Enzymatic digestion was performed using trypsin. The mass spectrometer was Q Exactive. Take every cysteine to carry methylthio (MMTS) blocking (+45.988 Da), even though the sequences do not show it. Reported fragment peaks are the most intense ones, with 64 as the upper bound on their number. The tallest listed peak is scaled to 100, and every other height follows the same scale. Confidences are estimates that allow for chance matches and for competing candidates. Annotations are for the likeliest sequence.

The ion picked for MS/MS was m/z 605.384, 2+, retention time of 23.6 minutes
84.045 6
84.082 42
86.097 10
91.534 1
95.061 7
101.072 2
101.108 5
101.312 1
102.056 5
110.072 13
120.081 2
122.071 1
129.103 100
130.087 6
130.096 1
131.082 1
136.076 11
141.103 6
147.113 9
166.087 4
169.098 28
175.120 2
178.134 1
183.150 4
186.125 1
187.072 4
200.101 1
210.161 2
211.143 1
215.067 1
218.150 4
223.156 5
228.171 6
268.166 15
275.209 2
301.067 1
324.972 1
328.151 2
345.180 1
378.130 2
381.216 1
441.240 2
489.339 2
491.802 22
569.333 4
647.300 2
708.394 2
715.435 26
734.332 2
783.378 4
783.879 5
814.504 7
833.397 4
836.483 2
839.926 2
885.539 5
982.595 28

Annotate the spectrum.
147.11: y(1), 275.21: y(2), 489.34: y(4), 715.44: y(6), 814.50: y(7), 885.54: y(8), 982.60: y(9), 491.80: y(9) 2+, 228.17: b(2), 129.10: y(1)-H2O, 130.09: y(1)-NH3, 210.16: b(2)-H2O, 211.14: b(2)-NH3, 101.11: a(1), 268.17: int VPA, 328.15: int PET, 569.33: int PETLK, 84.05: imm E-H2O, 84.08: imm K-NH3, 86.10: imm L/I, 102.06: imm E

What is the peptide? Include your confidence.
KVPAVPETLKK (99%)

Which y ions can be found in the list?
y1, y2, y4, y6, y7, y8 and y9.

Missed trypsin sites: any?
2; cleavage was missed after K1 and K10.